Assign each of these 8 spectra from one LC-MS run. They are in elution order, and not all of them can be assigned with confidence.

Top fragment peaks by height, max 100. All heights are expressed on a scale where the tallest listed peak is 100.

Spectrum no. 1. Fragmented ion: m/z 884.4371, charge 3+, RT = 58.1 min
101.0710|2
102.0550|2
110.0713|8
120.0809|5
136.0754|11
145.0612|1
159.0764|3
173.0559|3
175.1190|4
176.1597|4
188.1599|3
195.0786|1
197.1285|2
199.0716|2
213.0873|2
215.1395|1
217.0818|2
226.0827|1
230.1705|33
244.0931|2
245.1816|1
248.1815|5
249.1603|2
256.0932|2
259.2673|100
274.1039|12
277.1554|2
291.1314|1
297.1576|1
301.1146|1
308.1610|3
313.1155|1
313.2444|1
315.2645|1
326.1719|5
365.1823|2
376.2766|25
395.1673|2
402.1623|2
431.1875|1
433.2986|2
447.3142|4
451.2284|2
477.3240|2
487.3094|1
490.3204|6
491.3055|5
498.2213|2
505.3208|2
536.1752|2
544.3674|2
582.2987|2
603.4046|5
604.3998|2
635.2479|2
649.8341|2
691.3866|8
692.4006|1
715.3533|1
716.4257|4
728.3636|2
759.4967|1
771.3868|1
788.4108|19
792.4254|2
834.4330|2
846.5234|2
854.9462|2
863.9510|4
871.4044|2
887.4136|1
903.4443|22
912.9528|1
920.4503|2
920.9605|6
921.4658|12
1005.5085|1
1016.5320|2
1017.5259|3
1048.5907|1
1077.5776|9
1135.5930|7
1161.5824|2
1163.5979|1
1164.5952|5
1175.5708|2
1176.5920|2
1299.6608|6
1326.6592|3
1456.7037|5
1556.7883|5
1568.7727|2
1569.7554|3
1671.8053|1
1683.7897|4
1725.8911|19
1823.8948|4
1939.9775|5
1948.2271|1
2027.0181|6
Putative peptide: (tmt)-TREGN(deam)DLFYEM(ox)SDSGVINK(tmt) isolated at M+1 [90%]
Fragment annotation: 376.28: y1; 490.32: y2; 603.40: y3; 759.50: y5; 846.52: y6; 1048.59: y8; 788.41: b5; 903.44: b6; 1016.53: b7; 1163.60: b8; 582.30: b8++; 1326.66: b9; 728.36: b10++; 771.39: b5-NH3; 1135.59: a8; 102.06: E immonium; 120.08: F immonium; 136.08: Y immonium; 230.17: intact tag; 1164.60: b8 iso1

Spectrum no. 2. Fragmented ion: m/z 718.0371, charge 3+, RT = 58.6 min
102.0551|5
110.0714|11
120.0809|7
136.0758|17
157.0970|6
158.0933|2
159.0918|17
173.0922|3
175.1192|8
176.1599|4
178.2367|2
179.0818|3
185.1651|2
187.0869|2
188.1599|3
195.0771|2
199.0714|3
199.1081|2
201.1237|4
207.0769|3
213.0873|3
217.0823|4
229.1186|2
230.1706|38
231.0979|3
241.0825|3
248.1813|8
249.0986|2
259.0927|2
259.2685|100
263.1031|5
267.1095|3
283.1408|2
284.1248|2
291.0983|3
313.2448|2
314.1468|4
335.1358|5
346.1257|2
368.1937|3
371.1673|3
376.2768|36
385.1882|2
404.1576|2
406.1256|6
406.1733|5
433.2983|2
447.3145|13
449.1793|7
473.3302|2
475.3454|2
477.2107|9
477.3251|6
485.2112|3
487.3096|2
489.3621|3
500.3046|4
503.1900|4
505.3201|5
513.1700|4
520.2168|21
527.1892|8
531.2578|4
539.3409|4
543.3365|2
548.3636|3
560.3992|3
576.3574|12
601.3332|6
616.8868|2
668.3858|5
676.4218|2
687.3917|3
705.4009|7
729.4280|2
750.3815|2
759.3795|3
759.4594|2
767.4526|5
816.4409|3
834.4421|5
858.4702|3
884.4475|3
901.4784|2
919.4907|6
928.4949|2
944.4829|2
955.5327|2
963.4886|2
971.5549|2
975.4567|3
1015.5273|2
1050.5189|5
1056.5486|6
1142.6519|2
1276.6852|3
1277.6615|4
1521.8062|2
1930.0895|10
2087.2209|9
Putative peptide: EHIELQFATYNTEAEK(tmt) [65%]
Fragment annotation: 376.28: y1; 505.32: y2; 576.36: y3; 705.40: y4; 267.11: b2; 750.38: b6; 487.31: y2-H2O; 687.39: y4-H2O; 249.10: b2-H2O; 102.06: a1; 110.07: H immonium; 120.08: F immonium; 136.08: Y immonium; 230.17: intact tag

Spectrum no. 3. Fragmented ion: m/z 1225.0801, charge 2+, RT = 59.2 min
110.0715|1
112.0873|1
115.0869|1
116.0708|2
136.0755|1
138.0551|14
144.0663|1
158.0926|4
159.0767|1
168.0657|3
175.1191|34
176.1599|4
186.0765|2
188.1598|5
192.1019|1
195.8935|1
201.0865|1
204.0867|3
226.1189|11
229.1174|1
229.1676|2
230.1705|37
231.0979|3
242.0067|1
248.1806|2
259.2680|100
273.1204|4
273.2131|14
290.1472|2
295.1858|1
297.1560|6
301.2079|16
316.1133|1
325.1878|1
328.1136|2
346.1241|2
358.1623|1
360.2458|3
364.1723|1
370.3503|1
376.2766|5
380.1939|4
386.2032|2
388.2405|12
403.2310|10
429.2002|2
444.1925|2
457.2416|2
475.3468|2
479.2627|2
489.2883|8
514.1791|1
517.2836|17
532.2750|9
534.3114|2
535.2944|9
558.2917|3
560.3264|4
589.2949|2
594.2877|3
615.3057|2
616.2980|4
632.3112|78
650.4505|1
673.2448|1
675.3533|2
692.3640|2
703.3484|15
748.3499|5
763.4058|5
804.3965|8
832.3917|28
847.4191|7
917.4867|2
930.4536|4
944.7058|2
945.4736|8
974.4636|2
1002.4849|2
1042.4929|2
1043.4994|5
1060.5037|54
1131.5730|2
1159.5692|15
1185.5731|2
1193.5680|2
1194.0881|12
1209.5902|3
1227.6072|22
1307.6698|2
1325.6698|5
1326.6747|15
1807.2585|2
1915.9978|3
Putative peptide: (tmt)-ASEN(deam)AEIDVPQAM(ox)VDTELDR [99%]
Fragment annotation: 175.12: y1; 290.15: y2; 403.23: y3; 532.28: y4; 748.35: y6; 847.42: y7; 301.21: b1; 388.24: b2; 517.28: b3; 632.31: b4; 703.35: b5; 832.39: b6; 945.47: b7; 1060.50: b8; 1159.57: b9; 158.09: y1-NH3; 273.12: y2-NH3; 386.20: y3-NH3; 615.31: y5-H2O; 616.30: y5-NH3; 930.45: y8-CH4SO; 1325.67: y12-CH4SO; 1042.49: b8-H2O; 273.21: a1; 360.25: a2; 489.29: a3; 675.35: a5; 804.40: a6; 917.49: a7; 1131.57: a9; 201.09: internal-AE; 226.12: internal-PQ; 229.12: internal-ID; 231.10: internal-TE; 297.16: internal-PQA; 316.11: internal-EN(deam)A; 325.19: internal-VPQ; 328.11: internal-DTE-H2O; 346.12: internal-DTE; 358.16: internal-EID; 429.20: internal-N(deam)AEI; 444.19: internal-PQAM(ox); 112.09: R-NH3 immonium; 230.17: intact tag

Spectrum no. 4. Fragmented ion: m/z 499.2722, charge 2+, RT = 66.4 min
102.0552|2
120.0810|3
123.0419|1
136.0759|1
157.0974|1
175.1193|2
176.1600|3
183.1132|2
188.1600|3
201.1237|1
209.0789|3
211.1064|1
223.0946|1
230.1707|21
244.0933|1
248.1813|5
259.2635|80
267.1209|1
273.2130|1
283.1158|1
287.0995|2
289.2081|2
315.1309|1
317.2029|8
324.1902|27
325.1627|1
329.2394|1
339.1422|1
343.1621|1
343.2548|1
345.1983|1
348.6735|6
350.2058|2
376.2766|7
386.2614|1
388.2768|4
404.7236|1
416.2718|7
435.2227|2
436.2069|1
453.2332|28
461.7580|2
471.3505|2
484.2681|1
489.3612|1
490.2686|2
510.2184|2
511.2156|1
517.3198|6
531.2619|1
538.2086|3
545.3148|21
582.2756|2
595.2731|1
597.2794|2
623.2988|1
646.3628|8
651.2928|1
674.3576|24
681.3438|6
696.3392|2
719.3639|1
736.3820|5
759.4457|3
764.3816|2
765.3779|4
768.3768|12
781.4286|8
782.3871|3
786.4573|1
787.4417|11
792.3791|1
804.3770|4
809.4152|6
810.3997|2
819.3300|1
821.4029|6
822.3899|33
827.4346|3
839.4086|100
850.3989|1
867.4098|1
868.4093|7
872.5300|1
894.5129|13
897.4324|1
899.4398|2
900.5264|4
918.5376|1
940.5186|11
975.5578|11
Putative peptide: unknown

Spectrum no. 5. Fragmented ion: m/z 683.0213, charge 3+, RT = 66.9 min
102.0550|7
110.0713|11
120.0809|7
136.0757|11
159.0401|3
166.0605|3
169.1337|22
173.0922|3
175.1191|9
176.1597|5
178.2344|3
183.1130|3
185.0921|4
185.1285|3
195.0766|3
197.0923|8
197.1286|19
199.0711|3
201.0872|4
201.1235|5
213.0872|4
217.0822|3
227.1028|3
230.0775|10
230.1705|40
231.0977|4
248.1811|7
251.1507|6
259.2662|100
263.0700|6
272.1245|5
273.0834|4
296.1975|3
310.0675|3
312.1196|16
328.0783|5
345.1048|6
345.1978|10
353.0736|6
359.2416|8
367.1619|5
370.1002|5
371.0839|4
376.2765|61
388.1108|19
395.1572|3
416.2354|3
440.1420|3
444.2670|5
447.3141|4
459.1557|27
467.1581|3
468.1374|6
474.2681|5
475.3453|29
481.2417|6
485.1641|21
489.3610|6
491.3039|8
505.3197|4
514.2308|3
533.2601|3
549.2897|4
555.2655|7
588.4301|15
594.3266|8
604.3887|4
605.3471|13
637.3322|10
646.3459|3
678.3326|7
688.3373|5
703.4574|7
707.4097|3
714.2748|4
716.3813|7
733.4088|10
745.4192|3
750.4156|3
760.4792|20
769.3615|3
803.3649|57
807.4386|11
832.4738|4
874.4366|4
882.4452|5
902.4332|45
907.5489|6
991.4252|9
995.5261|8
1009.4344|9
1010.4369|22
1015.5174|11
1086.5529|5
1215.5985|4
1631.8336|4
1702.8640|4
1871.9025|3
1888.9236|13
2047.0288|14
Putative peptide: (tmt)-VDEDDVLAEVQNDK(tmt) [98%]
Fragment annotation: 376.28: y1; 491.30: y2; 605.35: y3; 733.41: y4; 832.47: y5; 444.27: b2; 688.34: b4; 803.36: b5; 902.43: b6; 1015.52: b7; 1086.55: b8; 1215.60: b9; 716.38: y4-NH3; 874.44: a6; 102.06: E immonium; 230.17: intact tag

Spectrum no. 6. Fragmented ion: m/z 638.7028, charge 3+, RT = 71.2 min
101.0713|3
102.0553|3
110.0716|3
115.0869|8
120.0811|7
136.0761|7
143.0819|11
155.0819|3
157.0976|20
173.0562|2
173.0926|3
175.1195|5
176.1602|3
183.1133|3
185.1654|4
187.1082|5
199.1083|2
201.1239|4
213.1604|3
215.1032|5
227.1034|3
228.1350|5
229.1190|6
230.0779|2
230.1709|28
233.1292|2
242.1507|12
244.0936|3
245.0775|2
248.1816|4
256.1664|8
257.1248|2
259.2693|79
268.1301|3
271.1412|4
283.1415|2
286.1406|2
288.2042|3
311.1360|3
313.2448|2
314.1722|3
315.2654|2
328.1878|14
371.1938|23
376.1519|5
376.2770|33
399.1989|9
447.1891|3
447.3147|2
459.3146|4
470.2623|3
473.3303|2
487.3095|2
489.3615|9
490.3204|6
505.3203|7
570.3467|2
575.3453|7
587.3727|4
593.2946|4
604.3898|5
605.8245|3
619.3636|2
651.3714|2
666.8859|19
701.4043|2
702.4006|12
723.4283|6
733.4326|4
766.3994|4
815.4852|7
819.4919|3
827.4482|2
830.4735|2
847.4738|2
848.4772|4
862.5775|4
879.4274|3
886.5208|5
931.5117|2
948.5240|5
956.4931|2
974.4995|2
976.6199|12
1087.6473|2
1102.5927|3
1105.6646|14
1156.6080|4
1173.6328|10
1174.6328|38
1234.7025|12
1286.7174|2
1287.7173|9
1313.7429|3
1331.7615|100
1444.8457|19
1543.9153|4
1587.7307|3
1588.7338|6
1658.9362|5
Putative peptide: IQEVVSNVGRVSGNVK(tmt) [55%]
Fragment annotation: 376.28: y1; 1444.85: y12; 1543.92: y13; 242.15: b2; 371.19: b3; 470.26: b4; 815.49: y6-NH3; 101.07: Q immonium; 102.06: E immonium; 230.17: intact tag

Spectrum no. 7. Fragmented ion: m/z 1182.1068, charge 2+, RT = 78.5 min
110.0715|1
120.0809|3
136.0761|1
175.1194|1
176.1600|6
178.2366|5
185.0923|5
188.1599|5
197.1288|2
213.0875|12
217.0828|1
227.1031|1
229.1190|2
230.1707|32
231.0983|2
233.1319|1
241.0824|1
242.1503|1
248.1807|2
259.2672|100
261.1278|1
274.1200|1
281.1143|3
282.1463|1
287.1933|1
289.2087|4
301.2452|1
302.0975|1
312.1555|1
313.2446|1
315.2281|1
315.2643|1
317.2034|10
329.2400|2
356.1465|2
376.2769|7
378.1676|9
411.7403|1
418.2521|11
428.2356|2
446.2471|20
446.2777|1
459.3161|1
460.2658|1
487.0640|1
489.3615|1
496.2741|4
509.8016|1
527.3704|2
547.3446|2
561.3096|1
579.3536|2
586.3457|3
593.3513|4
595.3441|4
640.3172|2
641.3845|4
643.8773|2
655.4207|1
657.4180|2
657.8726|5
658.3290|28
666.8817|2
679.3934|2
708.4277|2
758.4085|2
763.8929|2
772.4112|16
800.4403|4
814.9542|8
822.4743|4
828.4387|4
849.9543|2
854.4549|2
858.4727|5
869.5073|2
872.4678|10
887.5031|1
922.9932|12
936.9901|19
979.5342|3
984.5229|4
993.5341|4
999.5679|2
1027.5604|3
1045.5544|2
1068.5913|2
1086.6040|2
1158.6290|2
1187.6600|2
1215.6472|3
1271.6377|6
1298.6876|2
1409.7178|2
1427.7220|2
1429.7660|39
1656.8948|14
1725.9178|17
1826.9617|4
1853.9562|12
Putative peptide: (tmt)-SEPDGIK(tmt)EN(deam)NLSELPDF [90%]; or (tmt)-SEPDGIK(tmt)ENN(deam)LSELPDF [5%]
Positional isomers that this scan does not fully resolve.
Fragment annotation for the first candidate: 281.11: y2; 378.17: y3; 317.20: b1; 446.25: b2; 658.33: b4; 828.44: b6; 657.87: b8++; 1429.77: b9; 772.41: b10++; 1656.89: b11; 872.47: b12++; 936.99: b13++; 993.53: b14++; 428.24: b2-H2O; 640.32: b4-H2O; 763.89: b10-NH3++; 1725.92: b12-H2O; 984.52: b14-H2O++; 289.21: a1; 418.25: a2; 800.44: a6; 657.42: internal-GIK(tmt)E; 120.08: F immonium; 230.17: intact tag

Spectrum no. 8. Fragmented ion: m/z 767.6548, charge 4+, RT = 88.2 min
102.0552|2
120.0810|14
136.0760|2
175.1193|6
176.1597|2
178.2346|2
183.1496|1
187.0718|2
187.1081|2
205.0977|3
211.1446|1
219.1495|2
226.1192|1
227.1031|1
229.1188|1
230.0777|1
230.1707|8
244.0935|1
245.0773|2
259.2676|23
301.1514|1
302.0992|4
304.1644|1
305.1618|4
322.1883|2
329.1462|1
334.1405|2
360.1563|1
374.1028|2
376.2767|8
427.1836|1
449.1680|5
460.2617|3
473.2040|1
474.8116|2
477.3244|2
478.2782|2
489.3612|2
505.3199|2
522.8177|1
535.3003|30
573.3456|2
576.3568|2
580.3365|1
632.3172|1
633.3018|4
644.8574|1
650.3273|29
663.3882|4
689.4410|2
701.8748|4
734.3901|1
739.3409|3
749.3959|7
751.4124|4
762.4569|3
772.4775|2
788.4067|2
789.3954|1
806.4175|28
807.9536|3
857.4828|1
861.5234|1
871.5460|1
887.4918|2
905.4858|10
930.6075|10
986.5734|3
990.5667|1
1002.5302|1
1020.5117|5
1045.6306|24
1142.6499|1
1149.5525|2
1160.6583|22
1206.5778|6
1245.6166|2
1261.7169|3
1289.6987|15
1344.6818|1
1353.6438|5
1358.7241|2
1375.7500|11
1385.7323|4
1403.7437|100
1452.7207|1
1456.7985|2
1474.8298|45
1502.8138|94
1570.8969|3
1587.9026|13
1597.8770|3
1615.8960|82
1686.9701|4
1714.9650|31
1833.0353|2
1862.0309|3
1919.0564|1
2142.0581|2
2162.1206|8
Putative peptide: (tmt)-TELK(tmt)N(deam)DENVLVFGEDVGVN(deam)GGVFR [95%]
Fragment annotation: 175.12: y1; 322.19: y2; 478.28: y4; 535.30: y5; 650.33: y6; 749.40: y7; 806.42: y8; 905.49: y9; 1020.51: y10; 1149.55: y11; 1206.58: y12; 1353.64: y13; 1452.72: y14; 460.26: b2; 573.35: b3; 930.61: b4; 1045.63: b5; 1160.66: b6; 1289.70: b7; 1403.74: b8; 1502.81: b9; 1615.90: b10; 1714.97: b11; 1862.03: b12; 1919.06: b13; 305.16: y2-NH3; 633.30: y6-NH3; 789.40: y8-NH3; 1142.65: b6-H2O; 1385.73: b8-H2O; 1597.88: b10-H2O; 1375.75: a8; 1587.90: a10; 1686.97: a11; 187.07: internal-GE; 205.10: internal-FG; 230.08: internal-N(deam)GG; 244.09: internal-EN; 245.08: internal-DE; 302.10: internal-GED; 304.16: internal-VFG; 329.15: internal-GVN(deam)G; 334.14: internal-FGE; 449.17: internal-FGED; 102.06: E immonium; 120.08: F immonium; 230.17: intact tag

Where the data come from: Taxon: Bacillus subtilis PY79. Sample conditions: strain: PY79; material: mature spores; extract: high pH reversed-phase peptide fraction; fraction: 1. The peptides result from digestion with trypsin. The instrument was Orbitrap Fusion.